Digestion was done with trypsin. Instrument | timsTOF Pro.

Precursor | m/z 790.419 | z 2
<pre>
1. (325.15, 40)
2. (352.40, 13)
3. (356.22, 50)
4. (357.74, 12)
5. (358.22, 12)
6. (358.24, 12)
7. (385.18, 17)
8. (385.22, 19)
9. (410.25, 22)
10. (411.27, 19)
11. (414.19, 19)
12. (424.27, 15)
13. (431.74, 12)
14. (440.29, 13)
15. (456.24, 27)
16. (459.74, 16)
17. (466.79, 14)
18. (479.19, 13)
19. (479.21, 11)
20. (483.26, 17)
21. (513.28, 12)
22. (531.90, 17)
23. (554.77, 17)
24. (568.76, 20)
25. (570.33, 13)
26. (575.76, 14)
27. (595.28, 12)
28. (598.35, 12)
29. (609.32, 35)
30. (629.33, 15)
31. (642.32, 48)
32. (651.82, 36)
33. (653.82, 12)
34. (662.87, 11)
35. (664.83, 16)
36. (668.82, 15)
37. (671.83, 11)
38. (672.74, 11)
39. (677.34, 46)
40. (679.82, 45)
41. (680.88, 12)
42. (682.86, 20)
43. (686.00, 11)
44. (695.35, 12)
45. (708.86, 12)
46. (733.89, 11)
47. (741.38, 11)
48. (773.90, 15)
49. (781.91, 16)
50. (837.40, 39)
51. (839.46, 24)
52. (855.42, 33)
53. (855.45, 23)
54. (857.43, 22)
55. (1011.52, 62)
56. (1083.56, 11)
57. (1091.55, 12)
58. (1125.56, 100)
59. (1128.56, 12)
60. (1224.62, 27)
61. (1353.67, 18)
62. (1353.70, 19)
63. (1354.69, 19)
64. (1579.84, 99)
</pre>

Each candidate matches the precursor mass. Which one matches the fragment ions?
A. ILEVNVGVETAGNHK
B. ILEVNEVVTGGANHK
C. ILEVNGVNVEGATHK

C, ILEVNGVNVEGATHK. Tally of matched b and y ions: 8 for A, 7 for B and 13 for C.

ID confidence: 99%
Fragment matches: b3 (356.22), internal NGVN (385.18), y3 (385.22), y5 (513.28), y11-NH3²⁺ (554.77), b6-NH3 (609.32), y6 (642.32), y13-NH3²⁺ (668.82), y13²⁺ (677.34), b14-NH3²⁺ (708.86), y14²⁺ (733.89), y7 (741.38), p-NH3²⁺ (781.91), b8 (839.46), y8 (855.42), y10 (1011.52), y11 (1125.56), y12 (1224.62), y13 (1353.67), p (1579.84)